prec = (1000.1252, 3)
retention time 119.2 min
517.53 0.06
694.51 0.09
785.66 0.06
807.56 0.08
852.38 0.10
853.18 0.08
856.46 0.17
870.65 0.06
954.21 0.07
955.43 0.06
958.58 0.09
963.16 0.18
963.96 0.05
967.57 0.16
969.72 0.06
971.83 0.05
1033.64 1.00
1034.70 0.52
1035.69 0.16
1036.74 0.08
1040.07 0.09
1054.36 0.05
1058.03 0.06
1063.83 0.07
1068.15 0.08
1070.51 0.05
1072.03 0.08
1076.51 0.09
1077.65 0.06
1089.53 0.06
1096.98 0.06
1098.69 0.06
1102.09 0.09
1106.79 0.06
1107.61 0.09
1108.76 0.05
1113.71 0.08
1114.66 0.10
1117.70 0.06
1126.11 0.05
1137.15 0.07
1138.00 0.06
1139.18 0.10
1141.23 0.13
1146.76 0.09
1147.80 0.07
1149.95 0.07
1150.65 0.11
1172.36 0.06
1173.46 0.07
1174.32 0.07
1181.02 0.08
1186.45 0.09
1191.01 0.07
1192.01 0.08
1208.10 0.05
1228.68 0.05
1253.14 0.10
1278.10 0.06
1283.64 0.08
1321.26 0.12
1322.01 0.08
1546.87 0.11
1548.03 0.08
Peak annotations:
856.46 → y8
1113.71 → y11 +GTV
1228.68 → y12 +D
954.21 → b8
971.83 → b17 2+
1072.03 → b19 2+ +TV
1107.61 → b20 2+ +A
1181.02 → b21 2+ +F
1253.14 → b23 2+ +GS
963.16 → b17-H2O 2+
Ranking:
1. GMTEEKDYDWTVSVEDGTVAFGSALYK	90%
PTMs: none
Calculated monoisotopic mass: 2997.3590 Da
Precursor error: -1.7 ppm
Matched intensity: 15%
Bonds covered: 8 of 26
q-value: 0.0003
Source protein: Elongation factor 2 (fusA, A0A558GC71)
Location: 181-207
Taxon: Haloferax volcanii
Precursor neutral mass: 2997.354 Da
Residues whose order the peaks leave open: G1-Y8, D9-E15, T18-V19, G22-S23, A24-K27

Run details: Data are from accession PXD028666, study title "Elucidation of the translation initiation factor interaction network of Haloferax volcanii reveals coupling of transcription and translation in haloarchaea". Sample origin: Haloferax volcanii. The sample: material: cytoplasmic extract, nickel affinity eluate; extract: His6-tag co-affinity isolation, tryptic digest. Peptides were generated by digestion with trypsin. The mass spectrometer used was LTQ Orbitrap Velos, with CID as the fragmentation method. MS2 resolution: low (0.5 m/z tolerance).